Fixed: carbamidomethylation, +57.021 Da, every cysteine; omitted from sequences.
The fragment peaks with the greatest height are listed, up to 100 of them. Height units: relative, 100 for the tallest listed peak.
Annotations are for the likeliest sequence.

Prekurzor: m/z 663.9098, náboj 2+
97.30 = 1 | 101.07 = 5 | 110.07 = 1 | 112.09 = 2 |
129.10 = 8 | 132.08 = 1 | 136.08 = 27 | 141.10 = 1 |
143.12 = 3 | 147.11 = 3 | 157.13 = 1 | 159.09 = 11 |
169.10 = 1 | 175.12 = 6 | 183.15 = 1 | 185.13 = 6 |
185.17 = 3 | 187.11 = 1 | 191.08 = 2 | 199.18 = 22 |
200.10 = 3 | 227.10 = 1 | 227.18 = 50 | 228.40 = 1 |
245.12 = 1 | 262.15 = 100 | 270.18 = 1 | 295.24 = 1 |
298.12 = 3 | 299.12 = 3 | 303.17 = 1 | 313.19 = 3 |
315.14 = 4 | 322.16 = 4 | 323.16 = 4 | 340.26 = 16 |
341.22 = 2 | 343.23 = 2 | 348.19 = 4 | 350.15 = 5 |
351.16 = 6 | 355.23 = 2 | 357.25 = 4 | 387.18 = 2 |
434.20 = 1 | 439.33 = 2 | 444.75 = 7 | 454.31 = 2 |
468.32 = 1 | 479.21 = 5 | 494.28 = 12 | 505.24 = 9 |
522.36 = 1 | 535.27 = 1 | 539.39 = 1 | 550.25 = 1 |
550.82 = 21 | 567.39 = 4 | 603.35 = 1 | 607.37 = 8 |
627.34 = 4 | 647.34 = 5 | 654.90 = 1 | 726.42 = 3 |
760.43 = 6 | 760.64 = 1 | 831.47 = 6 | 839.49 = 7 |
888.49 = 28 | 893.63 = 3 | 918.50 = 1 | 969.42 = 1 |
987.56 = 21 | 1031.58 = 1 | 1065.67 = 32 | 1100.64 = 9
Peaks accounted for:
ion	m/z
y1+	175.12
y2+	262.15
y4+	434.20
y5+	505.24
y6+	647.34
y7+	760.43
y8+	831.47
y9+	888.49
y9++	444.75
y10+	987.56
y10++	494.28
y11+	1100.64
y11++	550.82
y12++	607.37
b2+	227.18
b3+	340.26
b4+	439.33
b6+	567.39
b9+	893.63
b11+	1065.67
y2-NH3+	245.12
a2+	199.18
a6+	539.39
p-H2O++	654.90
int(AL-CO)	157.13
int(AL)	185.13
int(IVG)	270.18
int(IVGA)	341.22
immonium R-NH3	112.09
Top candidate: LLIVGALK(me)AGDSR - 0.90
Formula: C59H107N17O17; Calculated mass: 1325.8031 Da; Precursor mass error: +1.5 ppm; Intensity explained: 71%; Bond coverage: 11 of 12; Organism: Caulobacter vibrioides; Measured neutral mass: 1325.805 Da

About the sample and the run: The material is from Caulobacter vibrioides. Recorded for this sample: strain: NA1000 derivative; material: cells; extract: anti-FLAG co-immunoprecipitation after formaldehyde crosslinking. The proteins were cleaved with trypsin. Spectra were acquired by HCD fragmentation; the instrument was Q Exactive Plus.